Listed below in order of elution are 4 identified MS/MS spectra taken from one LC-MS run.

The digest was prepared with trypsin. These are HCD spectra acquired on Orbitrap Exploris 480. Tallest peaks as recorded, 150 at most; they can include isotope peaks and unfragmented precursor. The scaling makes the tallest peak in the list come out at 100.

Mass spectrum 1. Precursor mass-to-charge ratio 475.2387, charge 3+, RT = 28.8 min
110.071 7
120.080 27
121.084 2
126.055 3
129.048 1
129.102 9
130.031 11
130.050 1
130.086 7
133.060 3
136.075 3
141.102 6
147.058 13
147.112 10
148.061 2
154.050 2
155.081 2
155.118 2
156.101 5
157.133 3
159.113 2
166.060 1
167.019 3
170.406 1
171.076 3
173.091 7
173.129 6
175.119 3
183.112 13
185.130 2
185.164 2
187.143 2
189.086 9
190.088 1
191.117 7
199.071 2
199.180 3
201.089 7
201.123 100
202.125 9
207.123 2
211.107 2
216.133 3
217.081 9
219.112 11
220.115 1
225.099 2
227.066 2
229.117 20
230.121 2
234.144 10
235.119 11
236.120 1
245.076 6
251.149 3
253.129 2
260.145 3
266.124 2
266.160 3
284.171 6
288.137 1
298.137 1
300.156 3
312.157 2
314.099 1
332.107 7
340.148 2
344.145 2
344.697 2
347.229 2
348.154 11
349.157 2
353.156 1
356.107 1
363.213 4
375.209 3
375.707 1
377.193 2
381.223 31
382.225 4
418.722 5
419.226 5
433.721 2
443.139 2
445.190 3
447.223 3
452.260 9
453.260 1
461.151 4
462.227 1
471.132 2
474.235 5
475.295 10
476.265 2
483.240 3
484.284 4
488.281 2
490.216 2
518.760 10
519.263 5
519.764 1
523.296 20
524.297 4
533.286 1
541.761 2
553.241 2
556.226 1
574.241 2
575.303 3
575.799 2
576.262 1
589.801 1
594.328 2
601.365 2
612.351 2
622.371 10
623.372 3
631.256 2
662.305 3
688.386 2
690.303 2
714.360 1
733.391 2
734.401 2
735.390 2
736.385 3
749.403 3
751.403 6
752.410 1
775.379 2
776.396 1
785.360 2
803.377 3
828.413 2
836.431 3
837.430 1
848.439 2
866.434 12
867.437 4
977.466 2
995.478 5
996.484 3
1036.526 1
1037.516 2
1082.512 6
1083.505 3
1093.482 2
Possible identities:
- DILSEDEVAAPHK	0.99
Annotation: y1 (147.112); y2 (284.171); y3 (381.223); y3++ (191.117); y4 (452.260); y5 (523.296); y6 (622.371); y7 (751.403); y8 (866.434); y8++ (433.721); y9 (995.478); y10 (1082.512); y10++ (541.761); b2 (229.117); y1-H2O (129.102); y1-NH3 (130.086); y2-H2O (266.160); y3-H2O (363.213); y7-H2O (733.391); y9-H2O (977.466); b2-H2O (211.107); a2 (201.123); internal SE-CO (189.086); internal SE-H2O (199.071); internal PH-CO (207.123); internal SE (217.081); internal ED-H2O (227.066); internal PH (235.119); internal ED (245.076); internal EVA (300.156); internal SED-H2O (314.099); internal SED (332.107); internal DEV (344.145); internal AAPH (377.193); internal LSED (445.190); internal SEDE (461.151); immonium H (110.071); internal SE-CO isotope (190.088); a2 isotope (202.125); b2 isotope (230.121); internal PH isotope (236.120); y3 isotope (382.225); y4 isotope (453.260); y5 isotope (524.297); y6 isotope (623.372); y7 isotope (752.410); y8 isotope (867.437); y9 isotope (996.484)

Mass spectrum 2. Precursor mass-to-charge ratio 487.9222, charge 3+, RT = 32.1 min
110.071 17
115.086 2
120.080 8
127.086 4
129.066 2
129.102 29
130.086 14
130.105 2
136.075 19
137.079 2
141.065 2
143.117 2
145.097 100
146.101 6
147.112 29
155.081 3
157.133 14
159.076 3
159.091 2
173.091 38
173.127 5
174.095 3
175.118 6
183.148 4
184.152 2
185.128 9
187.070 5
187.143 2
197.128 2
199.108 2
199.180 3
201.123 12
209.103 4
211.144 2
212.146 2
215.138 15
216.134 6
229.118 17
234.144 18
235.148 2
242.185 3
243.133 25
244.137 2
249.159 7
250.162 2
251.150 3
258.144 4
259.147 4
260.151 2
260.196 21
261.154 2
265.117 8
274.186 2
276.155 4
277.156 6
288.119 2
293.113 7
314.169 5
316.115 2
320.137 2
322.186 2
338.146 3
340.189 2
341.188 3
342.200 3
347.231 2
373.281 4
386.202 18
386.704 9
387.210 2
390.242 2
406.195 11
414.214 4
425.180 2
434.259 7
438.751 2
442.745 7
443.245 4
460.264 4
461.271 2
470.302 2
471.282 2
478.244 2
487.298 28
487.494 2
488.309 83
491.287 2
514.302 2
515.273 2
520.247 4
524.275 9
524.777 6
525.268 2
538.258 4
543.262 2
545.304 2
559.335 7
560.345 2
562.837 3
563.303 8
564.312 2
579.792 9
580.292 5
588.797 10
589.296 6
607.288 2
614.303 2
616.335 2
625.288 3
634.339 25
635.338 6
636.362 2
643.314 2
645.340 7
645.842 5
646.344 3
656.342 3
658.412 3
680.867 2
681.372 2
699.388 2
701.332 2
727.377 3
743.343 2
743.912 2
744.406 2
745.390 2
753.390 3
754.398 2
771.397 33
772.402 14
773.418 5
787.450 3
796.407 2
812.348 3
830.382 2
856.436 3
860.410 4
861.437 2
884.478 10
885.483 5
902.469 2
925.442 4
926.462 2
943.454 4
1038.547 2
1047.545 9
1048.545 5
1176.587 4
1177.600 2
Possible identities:
- TALEYIHAESLSK	0.99
Annotation: y1 (147.112); y2 (234.144); y3 (347.231); y4 (434.259); y5 (563.303); y6 (634.339); y7 (771.397); y7++ (386.202); y8 (884.478); y8++ (442.745); y9 (1047.545); y9++ (524.275); y10 (1176.587); y10++ (588.797); y11++ (645.340); b2 (173.091); y1-H2O (129.102); y1-NH3 (130.086); y2-H2O (216.134); y7-H2O (753.390); y9-H2O++ (515.273); y10-H2O++ (579.792); b2-H2O (155.081); a2 (145.097); internal AL-CO (157.133); internal SL-CO (173.127); internal AL (185.128); internal SL (201.123); internal HA (209.103); internal LE-CO (215.138); internal LE (243.133); internal YI-CO (249.159); internal IH (251.150); internal EY-CO (265.117); internal YI (277.156); internal AES (288.119); internal EY (293.113); internal ALE (314.169); internal HAE-H2O (320.137); internal IHA (322.186); internal HAE (338.146); internal LEY (406.195); internal YIH (414.214); internal HAES (425.180); immonium H (110.071); immonium Y (136.075); y1-H2O isotope (130.105); immonium Y isotope (137.079); a2 isotope (146.101); b2 isotope (174.095); y2 isotope (235.148); internal LE isotope (244.137); internal YI-CO isotope (250.162); y7++ isotope (386.704); y8++ isotope (443.245); y9++ isotope (524.777); y10-H2O++ isotope (580.292); y10++ isotope (589.296); y6 isotope (635.338); y11++ isotope (645.842); y11++ 2nd isotope (646.344); y7-H2O isotope (754.398); y7 isotope (772.402); y8 isotope (885.483); y9 isotope (1048.545); y10 isotope (1177.600)

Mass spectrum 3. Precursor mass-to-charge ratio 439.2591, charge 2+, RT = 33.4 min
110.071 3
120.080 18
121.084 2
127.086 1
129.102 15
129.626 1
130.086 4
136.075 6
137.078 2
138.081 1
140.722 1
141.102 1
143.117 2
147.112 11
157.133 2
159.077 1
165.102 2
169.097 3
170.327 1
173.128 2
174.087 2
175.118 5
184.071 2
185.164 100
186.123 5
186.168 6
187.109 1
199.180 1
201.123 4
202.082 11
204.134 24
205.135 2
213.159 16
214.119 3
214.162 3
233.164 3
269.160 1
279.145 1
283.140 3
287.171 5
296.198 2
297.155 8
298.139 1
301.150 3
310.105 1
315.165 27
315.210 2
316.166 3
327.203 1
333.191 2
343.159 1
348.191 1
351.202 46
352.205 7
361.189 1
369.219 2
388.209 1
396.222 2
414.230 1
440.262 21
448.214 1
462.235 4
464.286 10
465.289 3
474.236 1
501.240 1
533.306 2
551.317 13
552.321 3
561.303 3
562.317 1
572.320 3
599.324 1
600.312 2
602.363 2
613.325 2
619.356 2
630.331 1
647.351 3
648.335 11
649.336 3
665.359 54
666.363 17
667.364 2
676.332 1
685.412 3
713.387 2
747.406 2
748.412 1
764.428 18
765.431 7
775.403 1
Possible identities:
- LVNSLFGK	0.99
Annotation: y1 (147.112); y2 (204.134); y3 (351.202); y4 (464.286); y5 (551.317); y6 (665.359); y7 (764.428); b2 (213.159); b3 (327.203); b4 (414.230); y1-H2O (129.102); y1-NH3 (130.086); y2-H2O (186.123); y2-NH3 (187.109); y3-H2O (333.191); y5-H2O (533.306); y6-H2O (647.351); y6-NH3 (648.335); y7-NH3 (747.406); b4-H2O (396.222); a2 (185.164); internal SL-CO (173.128); internal NS-CO (174.087); internal NS-H2O (184.071); internal SL (201.123); internal NS (202.082); internal VN (214.119); internal VNS-H2O (283.140); internal NSL-H2O (297.155); internal VNS (301.150); internal NSL (315.165); internal SLF (348.191); internal NSLF (462.235); immonium F (120.080); immonium F isotope (121.084); a2 isotope (186.168); y2 isotope (205.135); b2 isotope (214.162); internal NSL isotope (316.166); y3 isotope (352.205); y4 isotope (465.289); y5 isotope (552.321); y6-NH3 isotope (649.336); y6 isotope (666.363); y6 2nd isotope (667.364); y7-NH3 isotope (748.412); y7 isotope (765.431)

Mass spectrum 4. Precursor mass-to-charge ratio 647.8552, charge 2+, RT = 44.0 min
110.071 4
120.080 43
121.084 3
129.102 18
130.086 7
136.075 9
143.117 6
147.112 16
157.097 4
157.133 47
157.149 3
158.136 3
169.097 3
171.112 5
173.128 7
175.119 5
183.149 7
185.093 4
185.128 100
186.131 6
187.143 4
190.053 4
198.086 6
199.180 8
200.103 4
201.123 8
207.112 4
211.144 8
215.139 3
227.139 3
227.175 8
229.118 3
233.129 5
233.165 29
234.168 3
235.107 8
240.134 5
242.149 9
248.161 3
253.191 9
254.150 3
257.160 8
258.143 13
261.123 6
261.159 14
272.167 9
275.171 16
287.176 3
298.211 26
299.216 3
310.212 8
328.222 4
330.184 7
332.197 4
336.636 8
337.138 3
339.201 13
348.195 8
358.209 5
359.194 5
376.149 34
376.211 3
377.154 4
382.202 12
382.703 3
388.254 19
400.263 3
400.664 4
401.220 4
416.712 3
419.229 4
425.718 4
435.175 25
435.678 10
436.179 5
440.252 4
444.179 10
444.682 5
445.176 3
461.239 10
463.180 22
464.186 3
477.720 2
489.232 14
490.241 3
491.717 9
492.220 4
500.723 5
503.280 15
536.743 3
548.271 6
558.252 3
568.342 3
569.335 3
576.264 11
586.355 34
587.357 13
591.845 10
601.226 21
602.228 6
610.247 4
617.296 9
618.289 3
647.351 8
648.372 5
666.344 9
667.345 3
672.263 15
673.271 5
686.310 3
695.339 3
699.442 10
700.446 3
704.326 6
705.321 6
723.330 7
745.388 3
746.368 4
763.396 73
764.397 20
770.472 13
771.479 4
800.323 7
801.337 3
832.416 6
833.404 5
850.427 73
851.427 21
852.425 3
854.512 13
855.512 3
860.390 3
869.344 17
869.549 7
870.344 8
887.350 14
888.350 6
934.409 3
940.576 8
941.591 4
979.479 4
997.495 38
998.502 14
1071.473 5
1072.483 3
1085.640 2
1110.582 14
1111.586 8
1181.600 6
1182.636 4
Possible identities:
- LALFSPYDIQK	0.99
Annotation: y1 (147.112); y2 (275.171); y3 (388.254); y4 (503.280); y5 (666.344); y6 (763.396); y6++ (382.202); y7 (850.427); y7++ (425.718); y8 (997.495); y9 (1110.582); b2 (185.128); b3 (298.211); y1-H2O (129.102); y1-NH3 (130.086); y2-H2O (257.160); y2-NH3 (258.143); y6-H2O (745.388); y6-NH3 (746.368); y7-H2O (832.416); y7-NH3 (833.404); y7-H2O++ (416.712); y8-H2O (979.479); a2 (157.133); internal SP-CO (157.097); internal SP (185.093); internal DI-CO (201.123); internal FS-CO (207.112); internal DI (229.118); internal PY-CO (233.129); internal LF-CO (233.165); internal FS (235.107); internal IQ (242.149); internal PY (261.123); internal LF (261.159); internal ALF (332.197); internal PYD (376.149); internal ALFS (419.229); internal SPYD (463.180); internal PYDI (489.232); internal PYDIQ (617.296); immonium F (120.080); immonium Y (136.075); immonium F isotope (121.084); a2 isotope (158.136); b2 isotope (186.131); internal LF-CO isotope (234.168); b3 isotope (299.216); internal PYD isotope (377.154); y6++ isotope (382.703); internal SPYD isotope (464.186); y5 isotope (667.345); y6 isotope (764.397); y7 isotope (851.427); y7 2nd isotope (852.425); y8 isotope (998.502); y9 isotope (1111.586)